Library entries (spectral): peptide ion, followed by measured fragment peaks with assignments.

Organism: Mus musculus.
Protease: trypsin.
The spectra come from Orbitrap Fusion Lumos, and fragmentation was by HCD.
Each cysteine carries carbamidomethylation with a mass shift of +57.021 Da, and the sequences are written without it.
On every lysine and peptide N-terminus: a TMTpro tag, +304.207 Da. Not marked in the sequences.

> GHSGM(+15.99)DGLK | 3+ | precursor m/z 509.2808
110.071 185 imm. H
136.062 224
147.076 73
152.057 143
175.071 120
175.119 85
178.368 73
178.375 80
216.098 115
230.170 145
233.180 98
236.153 520
250.151 481 b(2)++
279.669 193
284.661 265 b(3)-H2O++
293.667 285 b(3)++
298.179 72
301.190 58
304.096 55
305.214 202 whole tag
307.172 99
313.172 769 b(4)-H2O++
322.177 918 b(4)++
330.178 61
354.219 66
362.235 396 b(1)
373.700 115
376.251 71
387.697 66
388.287 63
391.128 54
404.282 80
411.029 57
429.039 85
434.257 426
436.206 143
445.211 422
449.304 77
451.320 175 y(1)
460.258 106
464.716 96
467.314 999
471.299 167 a(2)
473.722 437
481.990 71
499.294 359 b(2)
500.309 99
507.262 59
548.372 133
574.352 115
579.377 77
580.398 186
586.326 67 b(3)
602.346 837
636.416 62
637.419 423
643.347 110 b(4)
684.352 57
687.435 68
715.430 149
751.341 141
752.446 382
940.508 88 y(6)
1027.539 66 y(7)
Confidence: very likely

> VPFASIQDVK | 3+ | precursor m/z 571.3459
110.071 56
120.081 122 imm. F
136.075 36
139.086 32
159.091 49
167.081 57
173.128 83 internal SI-CO
178.368 38
178.375 59
181.097 49
195.076 31
201.123 41 internal SI
226.082 32
227.066 31
230.170 79
233.180 38
244.092 87 internal QD
251.171 145
264.134 118
280.165 26
305.214 201 whole tag
307.203 30
316.165 30 internal PFA
348.721 46
357.177 32 internal IQD
360.223 37
376.287 114 a(1)
376.867 31
385.186 60
386.753 26
388.234 80 y(4)-H2O++
388.287 147
394.734 58
403.279 56
404.282 999 b(1)
412.750 78
418.297 71
444.257 36
450.315 42
451.319 578 y(1)
461.303 87
530.361 70
548.371 27
550.387 275 y(2)
566.345 53
618.412 26
620.408 32 a(3)
647.367 52
648.402 310 b(3)
664.409 27
665.414 293 y(3)
679.429 31
694.337 26
696.434 41
719.439 201 b(4)
724.431 39
726.916 30
776.447 135 y(4)-NH3
788.461 356 b(5)-H2O
793.472 146 y(4)
806.471 280 b(5)
822.396 83
919.555 36 b(6)
935.483 37
Confidence: near certain

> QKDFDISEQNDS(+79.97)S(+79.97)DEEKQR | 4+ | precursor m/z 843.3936
136.076 50
175.119 171 y(1)
178.369 91
229.155 57
230.170 203
233.180 92
303.178 53 y(2)
305.214 96 whole tag
323.225 60
368.244 82 y(3)++
388.287 68
432.765 115 y(4)++
433.272 135 b(1)
451.320 155
490.303 54
490.805 381 b(3)++
497.286 309 y(5)++
508.341 133
554.799 80 y(6)++
564.339 62 b(4)++
589.812 68
621.350 75
621.852 487 b(5)++
623.821 268
632.826 50
678.394 118 b(6)++
681.334 248
721.911 98 b(7)++
786.433 135 b(8)++
789.905 95
790.153 191
790.403 206
794.407 534
794.657 899
794.907 999
798.911 59
799.160 142
799.409 154
818.901 100 p-H3PO4++++
819.151 131 p-H3PO4++++ isotope
819.401 128 p-H3PO4++++ 2nd isotope
850.463 55 b(9)++
850.960 72 b(9)++ isotope
907.976 117
910.424 55
964.994 67 b(11)++
965.492 102 b(11)++ isotope
966.962 68
967.461 137
982.485 61
993.564 57 y(5)
995.491 57
999.491 60
1005.163 78
1005.494 203
1082.558 57
1086.576 53
1087.579 69
1092.523 59
1098.506 86
1246.633 58
1418.666 64
1426.671 63
1427.670 94
Confidence: near certain

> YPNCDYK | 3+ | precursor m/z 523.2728
110.071 28
136.062 22
136.076 197 imm. Y
167.081 72
175.119 35
178.374 50
185.056 19
195.076 116
212.103 137 internal PN
213.087 29
230.059 21
230.170 71
233.180 44
251.102 37
264.098 27
276.065 47 internal CD
281.124 23
283.169 22
288.203 112
305.214 175 whole tag
307.140 43
312.119 46
323.135 91
327.112 31
338.190 23
340.190 32
365.145 17
366.187 16
374.701 17
376.251 22
379.124 86
388.288 70
392.246 19
396.151 17
420.205 19
440.282 177 a(1)
450.317 31
451.319 619 y(1)
452.283 19
454.229 30
467.275 48
468.277 999 b(1)
470.134 23
487.160 49 internal PNCD
489.972 62
495.976 26
548.372 29
582.356 24
590.355 30
590.857 41
599.862 17
613.380 18
614.382 275 y(2)
651.378 22 a(3)
653.887 25
654.387 37
656.393 34
656.895 35
679.372 162 b(3)
711.399 27 y(3)-H2O
729.408 110 y(3)
889.439 37 y(4)
937.402 44 b(5)-NH3
954.428 53 b(5)
Confidence: near certain